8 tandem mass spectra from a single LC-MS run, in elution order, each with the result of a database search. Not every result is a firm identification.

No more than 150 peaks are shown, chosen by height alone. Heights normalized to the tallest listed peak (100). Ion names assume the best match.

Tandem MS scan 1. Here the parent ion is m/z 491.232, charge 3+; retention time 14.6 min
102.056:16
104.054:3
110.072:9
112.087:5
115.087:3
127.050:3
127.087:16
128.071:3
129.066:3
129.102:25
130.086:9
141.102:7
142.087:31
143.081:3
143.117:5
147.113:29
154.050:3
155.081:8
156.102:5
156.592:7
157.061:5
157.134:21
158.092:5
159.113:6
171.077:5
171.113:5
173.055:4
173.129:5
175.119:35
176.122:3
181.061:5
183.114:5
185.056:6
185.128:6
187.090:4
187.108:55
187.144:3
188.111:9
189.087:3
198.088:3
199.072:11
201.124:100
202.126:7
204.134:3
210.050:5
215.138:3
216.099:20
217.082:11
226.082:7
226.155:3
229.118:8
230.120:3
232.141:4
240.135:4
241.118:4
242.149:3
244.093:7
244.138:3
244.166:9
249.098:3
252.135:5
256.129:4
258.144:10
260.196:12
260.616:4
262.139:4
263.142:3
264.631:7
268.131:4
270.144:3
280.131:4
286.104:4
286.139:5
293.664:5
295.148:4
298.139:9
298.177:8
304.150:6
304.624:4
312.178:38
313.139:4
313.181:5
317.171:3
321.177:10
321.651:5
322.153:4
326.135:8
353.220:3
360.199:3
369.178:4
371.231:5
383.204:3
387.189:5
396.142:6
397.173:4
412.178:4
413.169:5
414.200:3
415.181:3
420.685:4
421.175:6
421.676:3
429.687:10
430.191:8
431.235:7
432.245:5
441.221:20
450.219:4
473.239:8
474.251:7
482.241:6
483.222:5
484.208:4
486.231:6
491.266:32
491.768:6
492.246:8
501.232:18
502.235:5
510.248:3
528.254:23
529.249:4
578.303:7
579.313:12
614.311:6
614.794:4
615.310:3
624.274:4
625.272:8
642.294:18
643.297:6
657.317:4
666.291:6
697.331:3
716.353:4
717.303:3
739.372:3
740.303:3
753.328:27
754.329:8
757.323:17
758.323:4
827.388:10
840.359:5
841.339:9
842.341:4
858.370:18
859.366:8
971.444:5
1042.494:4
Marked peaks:
m/z 102.056: immonium E
m/z 110.072: immonium H
m/z 112.087: immonium R-17
m/z 156.592: y2^2+
m/z 158.092: y1-17
m/z 175.119: y1
m/z 176.122: y1 isotope
m/z 216.099: a2
m/z 226.082: b2-18
m/z 244.093: b2
m/z 264.631: y4^2+
m/z 295.148: y2-17
m/z 312.178: y2
m/z 313.139: y5-17^2+
m/z 313.181: y2 isotope
m/z 321.651: y5^2+
m/z 322.153: y5^2+ isotope
m/z 369.178: int(EK(+58.01)A-18)
m/z 371.231: int(K(+58.01)AI)
m/z 387.189: int(EK(+58.01)A)
m/z 412.178: b3-18
m/z 413.169: b3-17
m/z 420.685: y7-18^2+
m/z 421.175: y7-17^2+
m/z 421.676: y7-17^2+ isotope
m/z 429.687: y7^2+
m/z 430.191: y7^2+ isotope
m/z 441.221: y3
m/z 473.239: a4
m/z 483.222: b4-18
m/z 484.208: b4-17
m/z 486.231: y8^2+
m/z 501.232: b4
m/z 502.235: b4 isotope
m/z 510.248: y4-18
m/z 528.254: y4
m/z 614.311: b5
m/z 614.794: y10^2+
m/z 615.310: b5 isotope
m/z 625.272: y5-17
m/z 642.294: y5
m/z 643.297: y5 isotope
m/z 740.303: y6-17
m/z 757.323: y6
m/z 758.323: y6 isotope
m/z 840.359: y7-18
m/z 841.339: y7-17
m/z 842.341: y7-17 isotope
m/z 858.370: y7
m/z 859.366: y7 isotope
m/z 971.444: y8
m/z 1042.494: y9
Ranked matches:
* NEK(+58.01)AITDNSEHR | 75%
Neutral mass: 1470.674 Da

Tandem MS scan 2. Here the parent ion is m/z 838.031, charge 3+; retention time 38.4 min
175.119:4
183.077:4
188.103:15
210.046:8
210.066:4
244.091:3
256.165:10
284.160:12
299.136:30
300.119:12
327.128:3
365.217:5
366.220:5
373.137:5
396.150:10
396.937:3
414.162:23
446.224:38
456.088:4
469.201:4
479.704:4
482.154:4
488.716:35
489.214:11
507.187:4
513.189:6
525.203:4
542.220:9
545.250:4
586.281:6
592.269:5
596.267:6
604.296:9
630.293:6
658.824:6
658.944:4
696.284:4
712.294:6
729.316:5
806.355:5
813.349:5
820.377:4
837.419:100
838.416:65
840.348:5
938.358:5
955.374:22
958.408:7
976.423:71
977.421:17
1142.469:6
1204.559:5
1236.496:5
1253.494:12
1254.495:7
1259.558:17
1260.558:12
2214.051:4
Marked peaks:
m/z 244.091: int(QD)
m/z 284.160: int(P(+15.99)GL)
m/z 299.136: int(P(+15.99)GQ)
m/z 300.119: int(P(+15.99)GE)
m/z 373.137: int(P(+15.99)GSD)
m/z 396.150: b5-18
m/z 414.162: b5
m/z 446.224: y4
m/z 469.201: int(P(+15.99)GQP(+15.99)G)
m/z 479.704: y10-18^2+
m/z 488.716: y10^2+
m/z 489.214: y10^2+ isotope
m/z 542.220: int(P(+15.99)GQDGA)
m/z 545.250: y11^2+
m/z 586.281: y6-18
m/z 604.296: y6
m/z 630.293: y13^2+
m/z 712.294: b8
m/z 806.355: y8
m/z 938.358: b11-17
m/z 955.374: b11
m/z 958.408: y10-18
m/z 976.423: y10
m/z 977.421: y10 isotope
m/z 1236.496: b14-17
m/z 1253.494: b14
m/z 1254.495: b14 isotope
m/z 1259.558: y13
m/z 1260.558: y13 isotope
Ranked matches:
* GGP(+15.99)GEP(+15.99)GQDGAP(+15.99)GQP(+15.99)GLP(+15.99)GSDGTP(+15.99)GEK | 35%
Neutral mass: 2511.071 Da

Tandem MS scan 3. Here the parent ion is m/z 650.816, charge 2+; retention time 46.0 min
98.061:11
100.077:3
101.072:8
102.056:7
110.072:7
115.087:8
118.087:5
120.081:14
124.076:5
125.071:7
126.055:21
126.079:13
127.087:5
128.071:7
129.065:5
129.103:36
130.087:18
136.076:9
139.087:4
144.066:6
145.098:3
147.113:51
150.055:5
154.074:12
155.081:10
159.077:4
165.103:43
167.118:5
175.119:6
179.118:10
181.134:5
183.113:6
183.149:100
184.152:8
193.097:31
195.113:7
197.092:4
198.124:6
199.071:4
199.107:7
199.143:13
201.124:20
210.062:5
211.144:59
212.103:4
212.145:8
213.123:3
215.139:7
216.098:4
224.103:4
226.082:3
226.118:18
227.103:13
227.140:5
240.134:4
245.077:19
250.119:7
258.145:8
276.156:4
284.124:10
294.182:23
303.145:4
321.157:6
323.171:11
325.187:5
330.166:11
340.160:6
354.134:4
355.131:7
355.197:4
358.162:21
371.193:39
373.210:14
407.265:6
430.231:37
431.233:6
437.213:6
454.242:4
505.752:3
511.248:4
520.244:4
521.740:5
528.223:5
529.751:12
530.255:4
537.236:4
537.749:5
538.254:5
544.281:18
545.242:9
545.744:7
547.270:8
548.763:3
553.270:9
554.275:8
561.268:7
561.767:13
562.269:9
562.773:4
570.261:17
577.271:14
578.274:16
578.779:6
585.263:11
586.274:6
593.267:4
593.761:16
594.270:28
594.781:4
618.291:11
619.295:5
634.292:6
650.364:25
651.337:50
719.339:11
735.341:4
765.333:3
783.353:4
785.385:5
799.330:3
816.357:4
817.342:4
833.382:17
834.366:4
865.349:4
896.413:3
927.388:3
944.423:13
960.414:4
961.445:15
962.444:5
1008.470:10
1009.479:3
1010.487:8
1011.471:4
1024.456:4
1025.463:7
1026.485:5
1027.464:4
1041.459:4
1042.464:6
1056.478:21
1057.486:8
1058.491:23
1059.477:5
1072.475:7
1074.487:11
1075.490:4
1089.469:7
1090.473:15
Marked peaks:
m/z 101.072: immonium Q
m/z 102.056: immonium E
m/z 129.103: y1-18
m/z 130.087: y1-17
m/z 147.113: y1
m/z 199.143: a2
m/z 227.140: b2
m/z 258.145: y2-18
m/z 276.156: y2
m/z 284.124: int(GPE)
m/z 355.197: y3-18
m/z 373.210: y3
m/z 430.231: y4
m/z 431.233: y4 isotope
m/z 537.749: y10^2+
m/z 538.254: y10^2+ isotope
m/z 561.268: y5
m/z 585.263: y11-18^2+
m/z 594.270: y11^2+
m/z 618.291: y6
m/z 619.295: y6 isotope
m/z 719.339: y7
m/z 816.357: y8-17
m/z 833.382: y8
m/z 944.423: y9-17
m/z 961.445: y9
m/z 962.444: y9 isotope
m/z 1025.463: b10
m/z 1056.478: y10-18
m/z 1057.486: y10-18 isotope
m/z 1074.487: y10
m/z 1075.490: y10 isotope
Ranked matches:
* LP(+15.99)P(+15.99)QNTGMGPEK | 75%
Neutral mass: 1299.617 Da

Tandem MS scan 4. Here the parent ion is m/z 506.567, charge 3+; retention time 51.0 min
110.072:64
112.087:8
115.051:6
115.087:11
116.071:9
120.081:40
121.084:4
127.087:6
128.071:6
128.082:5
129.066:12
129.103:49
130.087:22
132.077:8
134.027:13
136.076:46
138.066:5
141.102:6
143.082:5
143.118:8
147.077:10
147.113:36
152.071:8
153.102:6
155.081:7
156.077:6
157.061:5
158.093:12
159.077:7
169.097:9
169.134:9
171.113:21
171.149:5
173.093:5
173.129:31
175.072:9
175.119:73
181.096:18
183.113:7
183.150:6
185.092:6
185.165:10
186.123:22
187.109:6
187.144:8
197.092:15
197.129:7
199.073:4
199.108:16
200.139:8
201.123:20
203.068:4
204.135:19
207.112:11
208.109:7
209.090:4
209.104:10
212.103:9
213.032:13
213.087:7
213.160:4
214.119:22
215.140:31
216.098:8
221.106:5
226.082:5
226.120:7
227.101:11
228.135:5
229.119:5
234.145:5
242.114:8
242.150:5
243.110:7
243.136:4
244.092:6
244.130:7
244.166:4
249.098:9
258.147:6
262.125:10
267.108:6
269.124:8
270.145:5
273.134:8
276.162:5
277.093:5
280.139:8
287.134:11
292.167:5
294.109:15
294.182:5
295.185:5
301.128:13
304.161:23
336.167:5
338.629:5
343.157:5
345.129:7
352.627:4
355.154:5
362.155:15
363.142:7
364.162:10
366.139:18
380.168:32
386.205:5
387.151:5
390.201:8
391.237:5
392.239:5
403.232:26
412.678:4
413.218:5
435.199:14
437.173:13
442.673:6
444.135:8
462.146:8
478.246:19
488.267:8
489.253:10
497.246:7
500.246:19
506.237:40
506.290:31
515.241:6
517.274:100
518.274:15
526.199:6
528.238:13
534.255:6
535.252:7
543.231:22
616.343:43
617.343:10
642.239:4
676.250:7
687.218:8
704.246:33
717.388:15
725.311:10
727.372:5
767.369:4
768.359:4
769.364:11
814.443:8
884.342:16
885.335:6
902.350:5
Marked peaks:
m/z 110.072: immonium H
m/z 112.087: immonium R-17
m/z 136.076: immonium Y
m/z 158.093: y1-17
m/z 175.119: y1
m/z 216.098: a2
m/z 226.082: b2-18
m/z 244.092: b2
m/z 287.134: y2-17
m/z 304.161: y2
m/z 352.627: b5^2+
m/z 363.142: b3-18
m/z 386.205: y3-17
m/z 403.232: y3
m/z 442.673: b7-18^2+
m/z 500.246: y4-17
m/z 517.274: y4
m/z 518.274: y4 isotope
m/z 616.343: y5
m/z 617.343: y5 isotope
m/z 676.250: a5
m/z 687.218: b5-17
m/z 704.246: b5
m/z 717.388: y6
m/z 814.443: y7
m/z 884.342: b7-18
m/z 902.350: b7
Ranked matches:
* N(+0.98)QHYC(+57.02)PTVNVER | 35%
* NQ(+0.98)HYC(+57.02)PTVNVER | 10%
* NQHYC(+57.02)PTVNVER selected as M+1 | 5%
Neutral mass: 1516.679 Da

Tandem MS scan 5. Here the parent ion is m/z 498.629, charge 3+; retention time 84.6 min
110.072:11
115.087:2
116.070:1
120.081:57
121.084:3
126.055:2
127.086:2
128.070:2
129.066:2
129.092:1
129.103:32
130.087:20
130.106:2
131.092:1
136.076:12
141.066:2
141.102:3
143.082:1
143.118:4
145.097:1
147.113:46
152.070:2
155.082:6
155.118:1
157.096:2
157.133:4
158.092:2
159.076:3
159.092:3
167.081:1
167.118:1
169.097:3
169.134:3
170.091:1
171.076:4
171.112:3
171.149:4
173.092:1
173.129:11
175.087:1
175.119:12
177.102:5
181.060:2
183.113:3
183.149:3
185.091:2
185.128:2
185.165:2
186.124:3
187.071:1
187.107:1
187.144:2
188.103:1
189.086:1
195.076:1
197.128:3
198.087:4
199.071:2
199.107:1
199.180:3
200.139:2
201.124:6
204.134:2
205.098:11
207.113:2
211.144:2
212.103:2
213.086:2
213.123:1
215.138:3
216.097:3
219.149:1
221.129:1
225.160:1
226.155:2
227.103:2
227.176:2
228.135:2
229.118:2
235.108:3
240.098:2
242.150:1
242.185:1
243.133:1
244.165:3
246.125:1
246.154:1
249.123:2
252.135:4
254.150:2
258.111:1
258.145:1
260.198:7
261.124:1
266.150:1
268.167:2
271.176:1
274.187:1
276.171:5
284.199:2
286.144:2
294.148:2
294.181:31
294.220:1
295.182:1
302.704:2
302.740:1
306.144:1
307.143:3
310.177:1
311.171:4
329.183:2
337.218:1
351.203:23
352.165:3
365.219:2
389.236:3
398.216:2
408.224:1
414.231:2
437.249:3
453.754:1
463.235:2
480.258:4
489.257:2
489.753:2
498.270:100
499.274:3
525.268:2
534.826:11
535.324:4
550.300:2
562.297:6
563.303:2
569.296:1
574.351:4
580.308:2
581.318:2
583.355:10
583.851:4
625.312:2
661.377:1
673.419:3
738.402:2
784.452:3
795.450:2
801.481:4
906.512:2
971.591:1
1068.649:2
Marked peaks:
m/z 129.103: y1-18
m/z 130.087: y1-17
m/z 130.106: y1-18 isotope
m/z 147.113: y1
m/z 188.103: a2
m/z 198.087: b2-18
m/z 199.071: b2-17
m/z 216.097: b2
m/z 242.185: y2-18
m/z 252.135: int(PPG)
m/z 260.198: y2
m/z 268.167: int(PGI)
m/z 311.171: b3-18
m/z 329.183: b3
m/z 337.218: y5^2+
m/z 365.219: int(LPPG)
m/z 389.236: y3
m/z 408.224: b4-18
m/z 534.826: y9^2+
m/z 535.324: y9^2+ isotope
m/z 562.297: b6-18
m/z 563.303: b6-18 isotope
m/z 574.351: y4
m/z 580.308: b6
m/z 583.355: y10^2+
m/z 583.851: y10^2+ isotope
m/z 673.419: y5
m/z 784.452: y6-17
m/z 801.481: y6
m/z 971.591: y8
m/z 1068.649: y9
Ranked matches:
* QSLPPGIQVK(+57.02)ELK | 75%
Neutral mass: 1492.865 Da

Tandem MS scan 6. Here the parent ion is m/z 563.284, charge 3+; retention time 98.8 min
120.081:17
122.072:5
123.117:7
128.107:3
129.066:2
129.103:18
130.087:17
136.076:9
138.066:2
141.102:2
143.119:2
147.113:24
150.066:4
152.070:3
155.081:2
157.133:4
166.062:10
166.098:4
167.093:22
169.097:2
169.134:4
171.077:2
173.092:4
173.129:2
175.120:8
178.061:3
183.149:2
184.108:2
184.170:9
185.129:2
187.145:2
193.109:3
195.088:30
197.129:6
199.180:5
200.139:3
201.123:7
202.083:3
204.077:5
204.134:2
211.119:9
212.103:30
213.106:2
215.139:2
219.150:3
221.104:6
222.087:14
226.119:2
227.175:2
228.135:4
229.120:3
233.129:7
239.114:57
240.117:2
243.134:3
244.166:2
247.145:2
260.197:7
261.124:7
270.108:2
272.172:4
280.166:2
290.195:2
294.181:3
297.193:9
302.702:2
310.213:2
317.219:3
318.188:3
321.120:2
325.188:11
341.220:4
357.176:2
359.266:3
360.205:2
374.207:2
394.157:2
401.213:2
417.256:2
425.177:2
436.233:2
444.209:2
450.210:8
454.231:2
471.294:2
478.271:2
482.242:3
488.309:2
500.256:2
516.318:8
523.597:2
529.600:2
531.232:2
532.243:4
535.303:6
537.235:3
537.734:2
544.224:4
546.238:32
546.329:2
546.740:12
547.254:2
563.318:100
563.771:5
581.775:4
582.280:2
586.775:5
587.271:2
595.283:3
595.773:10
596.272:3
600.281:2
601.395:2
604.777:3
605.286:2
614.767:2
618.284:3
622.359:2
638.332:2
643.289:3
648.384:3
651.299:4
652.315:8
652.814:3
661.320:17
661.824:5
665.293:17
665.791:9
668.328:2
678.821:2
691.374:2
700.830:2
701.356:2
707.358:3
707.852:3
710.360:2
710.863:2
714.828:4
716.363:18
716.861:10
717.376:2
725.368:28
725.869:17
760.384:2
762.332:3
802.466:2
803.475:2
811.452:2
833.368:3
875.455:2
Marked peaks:
m/z 129.103: y1-18
m/z 130.087: y1-17
m/z 147.113: y1
m/z 211.119: a2
m/z 221.104: b2-18
m/z 239.114: b2
m/z 240.117: b2 isotope
m/z 260.197: y2
m/z 325.188: int(PNI)
m/z 357.176: int(NLE)
m/z 359.266: y3
m/z 394.157: b7^2+
m/z 444.209: int(SNLE)
m/z 450.210: b4
m/z 488.309: y4
m/z 529.600: y14^3+
m/z 544.224: b10^2+
m/z 601.395: y5
m/z 665.293: b12^2+
m/z 665.791: b12^2+ isotope
m/z 668.328: y12-17^2+
m/z 714.828: b13^2+
m/z 716.363: y13-18^2+
m/z 716.861: y13-18^2+ isotope
m/z 725.368: y13^2+
m/z 725.869: y13^2+ isotope
m/z 802.466: y7
m/z 803.475: y7 isotope
Ranked matches:
* THPNIEGVSNLEVIK, carrying a calcium ion in place of two protons (+37.947 Da) at an undetermined site | 90%
Neutral mass: 1686.830 Da

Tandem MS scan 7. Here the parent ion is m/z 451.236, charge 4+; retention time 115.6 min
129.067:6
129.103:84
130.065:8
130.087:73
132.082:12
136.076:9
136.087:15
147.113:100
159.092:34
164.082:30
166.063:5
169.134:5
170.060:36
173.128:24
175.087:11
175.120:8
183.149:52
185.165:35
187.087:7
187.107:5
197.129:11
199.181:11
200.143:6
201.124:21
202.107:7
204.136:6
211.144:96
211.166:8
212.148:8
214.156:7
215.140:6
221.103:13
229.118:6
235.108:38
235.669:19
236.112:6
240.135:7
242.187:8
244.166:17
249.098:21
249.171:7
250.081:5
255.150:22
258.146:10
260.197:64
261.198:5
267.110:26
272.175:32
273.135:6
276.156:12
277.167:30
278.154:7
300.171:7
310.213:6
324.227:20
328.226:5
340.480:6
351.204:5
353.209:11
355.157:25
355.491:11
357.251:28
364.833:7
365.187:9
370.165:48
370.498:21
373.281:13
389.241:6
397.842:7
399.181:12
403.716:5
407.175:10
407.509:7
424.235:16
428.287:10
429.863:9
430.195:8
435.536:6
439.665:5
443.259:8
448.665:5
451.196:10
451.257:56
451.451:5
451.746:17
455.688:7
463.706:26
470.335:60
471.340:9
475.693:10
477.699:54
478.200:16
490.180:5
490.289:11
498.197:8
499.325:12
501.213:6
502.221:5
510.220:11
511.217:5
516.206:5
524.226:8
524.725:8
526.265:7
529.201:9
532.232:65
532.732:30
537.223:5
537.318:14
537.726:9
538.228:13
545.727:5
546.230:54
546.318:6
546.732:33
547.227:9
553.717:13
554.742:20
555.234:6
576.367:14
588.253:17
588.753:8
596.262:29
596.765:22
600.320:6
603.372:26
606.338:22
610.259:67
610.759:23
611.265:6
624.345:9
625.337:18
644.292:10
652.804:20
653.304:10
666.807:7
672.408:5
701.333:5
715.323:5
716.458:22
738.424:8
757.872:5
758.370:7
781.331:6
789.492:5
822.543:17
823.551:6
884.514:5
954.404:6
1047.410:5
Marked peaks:
m/z 129.103: y1-18
m/z 130.087: y1-17
m/z 147.113: y1
m/z 185.165: a2
m/z 235.669: y4^2+
m/z 242.187: y2-18
m/z 260.197: y2
m/z 261.198: y2 isotope
m/z 324.227: int(IPL)
m/z 373.281: y3
m/z 470.335: y4
m/z 471.340: y4 isotope
m/z 537.223: b9-18^2+
m/z 546.230: b9^2+
m/z 546.732: b9^2+ isotope
m/z 610.259: b10^2+
m/z 610.759: b10^2+ isotope
m/z 611.265: b10^2+ 2nd isotope
m/z 666.807: b11^2+
m/z 715.323: b12^2+
Ranked matches:
* LVETLC(+57.02)AEHQIPLIK and a calcium ion in place of two protons (+37.947 Da), position not fixed by the fragments | 90%
Neutral mass: 1800.915 Da

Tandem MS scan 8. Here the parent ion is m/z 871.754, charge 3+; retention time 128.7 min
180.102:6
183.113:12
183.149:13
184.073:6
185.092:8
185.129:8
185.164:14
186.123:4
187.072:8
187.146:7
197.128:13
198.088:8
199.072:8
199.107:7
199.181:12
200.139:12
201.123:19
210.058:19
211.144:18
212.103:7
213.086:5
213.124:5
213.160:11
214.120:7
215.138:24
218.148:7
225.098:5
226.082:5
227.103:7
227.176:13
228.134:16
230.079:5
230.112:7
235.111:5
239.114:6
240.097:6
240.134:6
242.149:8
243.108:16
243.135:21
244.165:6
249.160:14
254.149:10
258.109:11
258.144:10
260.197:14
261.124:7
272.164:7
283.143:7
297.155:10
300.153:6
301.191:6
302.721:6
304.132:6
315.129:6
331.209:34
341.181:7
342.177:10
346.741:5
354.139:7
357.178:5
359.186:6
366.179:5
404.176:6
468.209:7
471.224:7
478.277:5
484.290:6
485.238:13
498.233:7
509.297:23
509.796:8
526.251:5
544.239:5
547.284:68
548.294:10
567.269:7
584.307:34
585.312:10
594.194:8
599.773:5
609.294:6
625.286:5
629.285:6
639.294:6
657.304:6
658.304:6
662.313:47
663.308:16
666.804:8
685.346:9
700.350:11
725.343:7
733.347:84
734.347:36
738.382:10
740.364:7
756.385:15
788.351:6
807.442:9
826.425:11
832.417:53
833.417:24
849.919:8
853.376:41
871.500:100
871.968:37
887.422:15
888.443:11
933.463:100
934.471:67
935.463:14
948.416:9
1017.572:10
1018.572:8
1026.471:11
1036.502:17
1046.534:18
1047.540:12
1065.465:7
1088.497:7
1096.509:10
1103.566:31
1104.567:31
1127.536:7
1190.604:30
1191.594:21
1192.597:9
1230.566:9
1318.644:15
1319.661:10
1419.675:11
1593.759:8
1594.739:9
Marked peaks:
m/z 183.113: int(VT-18)
m/z 186.123: int(NV-28)
m/z 187.072: int(AD)
m/z 201.123: int(VT)
m/z 212.103: int(TGA-18)
m/z 214.120: int(NV)
m/z 215.138: a2
m/z 230.112: int(TGA)
m/z 240.097: int(EQ-18)
m/z 240.134: int(SGI-18)
m/z 243.108: int(QN)
m/z 243.135: b2
m/z 258.109: int(EQ)
m/z 258.144: int(SGI)
m/z 304.132: int(TAM)
m/z 331.209: y3
m/z 342.177: int(QNV)
m/z 468.209: b4-17
m/z 485.238: b4
m/z 547.284: y5
m/z 567.269: b5-17
m/z 584.307: b5
m/z 585.312: b5 isotope
m/z 662.313: y6
m/z 685.346: b6
m/z 733.347: y7
m/z 734.347: y7 isotope
m/z 738.382: b7-18
m/z 756.385: b7
m/z 832.417: y8
m/z 833.417: y8 isotope
m/z 887.422: b8
m/z 933.463: y9
m/z 934.471: y9 isotope
m/z 1046.534: y10
m/z 1047.540: y10 isotope
m/z 1103.566: y11
m/z 1104.567: y11 isotope
m/z 1190.604: y12
m/z 1318.644: y14
m/z 1593.759: y17
Ranked matches:
* LEQNVTAMMSSTGASGITVADSEGVR selected as M+2 | 99%
Mods: none; Neutral mass: 2612.240 Da (M+2 peak)

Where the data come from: The study's record names Caenorhabditis elegans and Homo sapiens. Proteins were cut into peptides with trypsin. These are HCD spectra acquired on Q Exactive HF.